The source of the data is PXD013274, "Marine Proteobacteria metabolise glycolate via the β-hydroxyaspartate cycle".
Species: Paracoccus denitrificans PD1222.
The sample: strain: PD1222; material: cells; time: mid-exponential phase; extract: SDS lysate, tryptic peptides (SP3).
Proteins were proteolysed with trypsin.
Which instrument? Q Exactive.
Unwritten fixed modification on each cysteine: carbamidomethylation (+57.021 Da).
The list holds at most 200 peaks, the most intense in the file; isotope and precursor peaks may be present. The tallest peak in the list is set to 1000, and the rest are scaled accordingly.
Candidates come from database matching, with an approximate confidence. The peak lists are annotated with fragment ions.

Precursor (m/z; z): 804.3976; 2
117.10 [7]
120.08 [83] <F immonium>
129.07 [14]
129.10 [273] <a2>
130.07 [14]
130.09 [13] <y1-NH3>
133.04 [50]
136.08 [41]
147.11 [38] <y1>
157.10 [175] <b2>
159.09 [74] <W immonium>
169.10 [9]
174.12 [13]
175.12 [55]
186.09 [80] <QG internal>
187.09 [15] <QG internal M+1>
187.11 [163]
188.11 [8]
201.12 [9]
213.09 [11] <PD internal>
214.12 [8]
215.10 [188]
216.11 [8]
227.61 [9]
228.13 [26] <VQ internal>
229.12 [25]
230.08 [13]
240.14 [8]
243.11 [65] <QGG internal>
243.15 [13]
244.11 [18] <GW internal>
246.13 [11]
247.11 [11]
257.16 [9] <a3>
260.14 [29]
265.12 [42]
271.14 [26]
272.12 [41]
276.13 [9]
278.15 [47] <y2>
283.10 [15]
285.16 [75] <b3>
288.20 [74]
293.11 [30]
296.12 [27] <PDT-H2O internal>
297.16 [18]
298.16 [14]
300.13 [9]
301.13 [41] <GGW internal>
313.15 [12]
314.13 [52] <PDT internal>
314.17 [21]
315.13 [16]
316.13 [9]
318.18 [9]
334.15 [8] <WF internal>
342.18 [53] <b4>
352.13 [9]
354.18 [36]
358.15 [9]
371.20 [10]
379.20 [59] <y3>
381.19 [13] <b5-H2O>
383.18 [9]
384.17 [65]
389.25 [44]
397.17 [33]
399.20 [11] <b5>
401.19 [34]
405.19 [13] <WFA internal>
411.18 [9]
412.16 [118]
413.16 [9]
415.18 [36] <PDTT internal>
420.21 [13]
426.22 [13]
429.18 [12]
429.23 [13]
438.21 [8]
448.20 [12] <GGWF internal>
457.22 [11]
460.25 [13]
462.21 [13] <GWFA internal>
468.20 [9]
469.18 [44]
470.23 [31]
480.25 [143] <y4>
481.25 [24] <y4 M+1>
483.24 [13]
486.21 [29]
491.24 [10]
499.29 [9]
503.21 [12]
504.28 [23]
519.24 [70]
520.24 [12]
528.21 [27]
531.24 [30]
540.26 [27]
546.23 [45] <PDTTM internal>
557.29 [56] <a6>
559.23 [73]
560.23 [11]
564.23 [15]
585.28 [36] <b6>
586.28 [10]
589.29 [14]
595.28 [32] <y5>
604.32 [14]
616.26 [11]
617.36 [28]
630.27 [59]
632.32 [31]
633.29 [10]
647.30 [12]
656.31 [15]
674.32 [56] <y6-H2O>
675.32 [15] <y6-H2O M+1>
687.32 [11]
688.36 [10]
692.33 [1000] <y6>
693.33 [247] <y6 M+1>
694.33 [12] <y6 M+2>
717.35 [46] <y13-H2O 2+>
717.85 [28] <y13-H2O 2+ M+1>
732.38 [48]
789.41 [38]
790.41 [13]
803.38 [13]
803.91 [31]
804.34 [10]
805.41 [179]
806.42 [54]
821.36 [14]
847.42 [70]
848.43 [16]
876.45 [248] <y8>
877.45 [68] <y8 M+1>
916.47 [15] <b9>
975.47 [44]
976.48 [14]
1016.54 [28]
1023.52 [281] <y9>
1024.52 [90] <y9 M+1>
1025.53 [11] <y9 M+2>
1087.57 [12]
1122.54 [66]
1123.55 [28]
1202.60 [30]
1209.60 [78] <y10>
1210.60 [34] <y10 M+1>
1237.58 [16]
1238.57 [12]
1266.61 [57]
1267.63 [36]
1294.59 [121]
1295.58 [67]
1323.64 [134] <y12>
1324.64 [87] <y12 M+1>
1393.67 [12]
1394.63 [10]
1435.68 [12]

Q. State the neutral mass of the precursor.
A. Neutral mass: 1606.781 Da; formula: (m/z − 1.00728) × 2.

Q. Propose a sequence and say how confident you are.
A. GVQGGWFAIPDTTMK - 0.99

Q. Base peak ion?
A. The identity of the m/z 692.33 peak is y6: the last 6 residues (PDTTMK), charge 1+.